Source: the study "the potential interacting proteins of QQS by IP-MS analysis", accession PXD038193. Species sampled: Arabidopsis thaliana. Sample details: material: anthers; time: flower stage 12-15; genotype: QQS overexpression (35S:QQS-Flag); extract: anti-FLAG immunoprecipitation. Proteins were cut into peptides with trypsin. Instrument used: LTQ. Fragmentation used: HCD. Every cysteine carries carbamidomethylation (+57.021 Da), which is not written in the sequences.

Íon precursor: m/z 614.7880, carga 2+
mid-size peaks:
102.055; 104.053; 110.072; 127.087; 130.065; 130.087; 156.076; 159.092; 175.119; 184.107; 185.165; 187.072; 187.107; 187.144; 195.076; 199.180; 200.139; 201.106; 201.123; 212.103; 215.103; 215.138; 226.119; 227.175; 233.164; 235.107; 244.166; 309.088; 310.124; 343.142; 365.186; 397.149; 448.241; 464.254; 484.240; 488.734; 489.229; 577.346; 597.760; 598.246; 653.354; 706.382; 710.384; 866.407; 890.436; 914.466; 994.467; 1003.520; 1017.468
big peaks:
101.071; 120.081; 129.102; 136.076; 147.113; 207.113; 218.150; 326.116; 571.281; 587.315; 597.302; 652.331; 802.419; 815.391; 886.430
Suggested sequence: NPMAYGFTEAK
How sure: high
Other candidates: nothing close
Theoretical neutral mass: 1227.5594 Da
Annotated peaks: y1 (147.113), y2 (218.150), y4 (448.241), y6 (652.331), y7 (815.391), y8 (886.430), y9 (1017.468), b2 (212.103), b3 (343.142), y1-H2O (129.102), y1-NH3 (130.087), y2-H2O (200.139), y2-NH3 (201.123), b2-NH3 (195.076), b3-NH3 (326.116), b4-NH3 (397.149), a2 (184.107), immonium E (102.055), immonium M (104.053), immonium F (120.081), immonium Y (136.076)
Apparently also in the isolation window: SFQCELVM(+15.99)AK, 2+, precursor 614.79. Ions: b2 (235.107), y3 (365.186), y4 (464.254), y6 (706.382), y7 (866.407), y8 (994.467)